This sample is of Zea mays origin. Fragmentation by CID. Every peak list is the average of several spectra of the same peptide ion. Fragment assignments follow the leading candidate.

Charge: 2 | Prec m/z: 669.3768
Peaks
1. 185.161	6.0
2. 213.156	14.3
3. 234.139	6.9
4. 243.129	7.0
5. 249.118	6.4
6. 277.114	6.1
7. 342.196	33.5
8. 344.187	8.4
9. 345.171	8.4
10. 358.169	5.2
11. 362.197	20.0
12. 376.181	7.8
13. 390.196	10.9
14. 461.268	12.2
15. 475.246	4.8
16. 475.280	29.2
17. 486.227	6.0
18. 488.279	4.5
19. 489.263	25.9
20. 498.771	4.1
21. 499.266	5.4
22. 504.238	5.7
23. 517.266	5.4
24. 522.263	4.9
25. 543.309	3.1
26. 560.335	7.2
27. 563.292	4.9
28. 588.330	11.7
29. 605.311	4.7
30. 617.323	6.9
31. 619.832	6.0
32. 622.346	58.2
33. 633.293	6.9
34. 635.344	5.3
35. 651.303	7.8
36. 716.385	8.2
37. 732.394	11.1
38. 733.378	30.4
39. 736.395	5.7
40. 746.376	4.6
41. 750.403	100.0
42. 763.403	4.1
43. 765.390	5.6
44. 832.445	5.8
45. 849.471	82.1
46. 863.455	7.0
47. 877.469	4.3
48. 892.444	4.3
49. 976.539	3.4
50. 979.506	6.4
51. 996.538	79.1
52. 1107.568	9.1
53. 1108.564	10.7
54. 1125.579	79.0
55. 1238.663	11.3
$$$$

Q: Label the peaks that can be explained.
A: a2 (185.16) | b2 (213.16) | y2 (234.14) | internal LE (243.13) | internal EF-CO (249.12) | internal EF (277.11) | b3 (342.20) | y3-H2O (344.19) | y3-NH3 (345.17) | internal EFV-H2O (358.17) | y3 (362.20) | internal EFV (376.18) | internal LEF (390.20) | a4 (461.27) | y4 (475.28) | internal VQFL (488.28) | b4 (489.26) | y8(2+) (498.77) | internal EFVQ (504.24) | internal QFLQ (517.27) | internal FVQF (522.26) | a5 (560.34) | y9(2+) (563.29) | b5 (588.33) | y10(2+) (619.83) | y5 (622.35) | b6 (716.39) | y6-H2O (732.39) | y6-NH3 (733.38) | y6 (750.40) | y7-NH3 (832.45) | y7 (849.47) | b7 (863.46) | b8 (976.54) | y8-NH3 (979.51) | y8 (996.54) | y9-H2O (1107.57) | y9-H2O+i (1108.56) | y9 (1125.58) | y10 (1238.66)

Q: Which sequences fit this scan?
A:
  VLEFVQFLQSK (0.99)

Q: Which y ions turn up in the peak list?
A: y2, y3, y4, y5, y6, y7, y8, y9 and y10.

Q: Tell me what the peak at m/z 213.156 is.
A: m/z 213.156 is assigned as b2, that is, the first 2 residues (VL), charge 1+.

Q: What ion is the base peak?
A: The peak at m/z 750.403 comes from y6, that is, the last 6 residues (QFLQSK), charge 1+.

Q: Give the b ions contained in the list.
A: b2, b3, b4, b5, b6, b7 and b8.